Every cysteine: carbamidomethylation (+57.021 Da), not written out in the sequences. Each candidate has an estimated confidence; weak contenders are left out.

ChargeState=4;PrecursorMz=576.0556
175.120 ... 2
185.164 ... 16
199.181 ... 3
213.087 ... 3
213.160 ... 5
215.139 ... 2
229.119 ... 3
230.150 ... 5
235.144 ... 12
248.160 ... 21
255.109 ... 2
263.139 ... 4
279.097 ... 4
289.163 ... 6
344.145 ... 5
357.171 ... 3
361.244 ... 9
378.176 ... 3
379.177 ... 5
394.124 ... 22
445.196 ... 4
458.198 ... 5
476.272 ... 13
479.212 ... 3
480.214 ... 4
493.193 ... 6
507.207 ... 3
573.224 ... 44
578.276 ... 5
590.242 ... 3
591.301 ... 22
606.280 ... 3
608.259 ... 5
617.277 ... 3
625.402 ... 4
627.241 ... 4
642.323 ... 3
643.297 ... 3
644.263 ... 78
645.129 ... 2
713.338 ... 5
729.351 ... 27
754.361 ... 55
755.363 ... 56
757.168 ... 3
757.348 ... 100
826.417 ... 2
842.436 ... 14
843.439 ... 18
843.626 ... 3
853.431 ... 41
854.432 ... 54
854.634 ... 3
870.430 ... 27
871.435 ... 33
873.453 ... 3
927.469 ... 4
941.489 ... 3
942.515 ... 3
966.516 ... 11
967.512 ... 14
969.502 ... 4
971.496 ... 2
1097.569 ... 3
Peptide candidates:
- KLLAAAGYPDGFGLTLHATN(deam)NR, 0.30
- KLLAAAGYPDGFGLTLHATNN(deam)R, 0.05
- none of these, 0.65
The site of the modification is ambiguous.
Observed mass: 2300.193 Da
Peak annotations for the first candidate:
mz,ion
175.120,y1+ +R
289.163,y2+ +N
713.338,y6+
357.171,y6++
826.417,y7+ +L
927.469,y8+ +T
1097.569,y10+ +GL
625.402,b7+
642.323,y12-H2O++

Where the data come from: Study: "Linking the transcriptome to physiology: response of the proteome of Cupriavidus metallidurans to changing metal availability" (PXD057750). Organism: Cupriavidus metallidurans CH34. Sample conditions: medium: Tris-buffered mineral salt medium with sodium gluconate. Proteolysis was carried out with trypsin. Instrument used: Orbitrap Exploris 480. Fragmentation used: HCD.